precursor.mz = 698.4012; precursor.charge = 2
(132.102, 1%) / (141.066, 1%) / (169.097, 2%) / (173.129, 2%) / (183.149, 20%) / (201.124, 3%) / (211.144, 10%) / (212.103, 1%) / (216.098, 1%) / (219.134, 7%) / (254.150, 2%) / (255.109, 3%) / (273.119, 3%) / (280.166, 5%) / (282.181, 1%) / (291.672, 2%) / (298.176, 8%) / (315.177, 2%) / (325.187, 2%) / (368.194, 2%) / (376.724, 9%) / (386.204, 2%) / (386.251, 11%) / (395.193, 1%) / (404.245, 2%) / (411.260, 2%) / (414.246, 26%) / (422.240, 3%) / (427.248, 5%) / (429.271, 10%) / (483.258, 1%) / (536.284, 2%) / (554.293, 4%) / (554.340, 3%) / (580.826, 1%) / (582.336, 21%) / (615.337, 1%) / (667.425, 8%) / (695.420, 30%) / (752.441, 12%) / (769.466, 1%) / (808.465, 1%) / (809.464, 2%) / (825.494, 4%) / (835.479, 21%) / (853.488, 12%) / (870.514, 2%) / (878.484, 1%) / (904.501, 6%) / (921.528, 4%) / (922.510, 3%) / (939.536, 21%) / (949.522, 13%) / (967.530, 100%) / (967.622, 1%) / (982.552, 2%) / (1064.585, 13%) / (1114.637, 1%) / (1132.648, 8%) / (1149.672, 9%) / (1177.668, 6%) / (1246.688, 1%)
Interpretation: RSAVPALGTNPISL
Match probability: 99%
Other possibilities: nothing close
Theoretical neutral mass: 1394.7882 Da
Precursor error: -0.2 ppm
Protein: Malate dehydrogenase (CELE_VF13D12L.3, G5EDW8)
Position in protein: 194-207
Organism: Caenorhabditis elegans
Cleavage: one end was not made by the enzyme
Stretches of unproven order: R1-A3, P5-A6
Peak annotations:
132.102 → y1
169.097 → internal PA
183.149 → internal PI-CO
201.124 → y2-H2O
211.144 → internal PI
212.103 → internal NP
216.098 → internal TN
219.134 → y2
255.109 → internal GTN-H2O
273.119 → internal GTN
280.166 → internal PIS-H2O
282.181 → internal PAL
298.176 → internal PIS
315.177 → b3
325.187 → internal NPI
376.724 → b8^2+
386.204 → internal LGTN
386.251 → a4
411.260 → y4-H2O
414.246 → b4
427.248 → b9^2+
429.271 → y4
554.293 → internal PALGTN
554.340 → a6
580.826 → b12-NH3^2+
582.336 → b6
667.425 → a7
695.420 → b7
752.441 → b8
825.494 → a9
835.479 → b9-H2O
853.488 → b9
939.536 → a10
949.522 → b10-H2O
967.530 → b10
982.552 → y10
1064.585 → b11
1149.672 → a12
1177.668 → b12
1246.688 → b13-H2O

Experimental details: The sample was obtained from Caenorhabditis elegans. The sample: strain: syp-4::ha(ie29); gfp::cosa-1(meIs8); genotype: HA-tagged SYP-4, GFP-tagged COSA-1; material: meiotic nuclei from germline; time: young adult (48 hours after L1); medium: peptone-enriched nematode growth medium with E. coli OP50; treatment: bait: anti-HA antibody (SYP-4::HA); extract: anti-HA immunoprecipitation, in-gel digestion. Peptides were produced with chymotrypsin as the protease.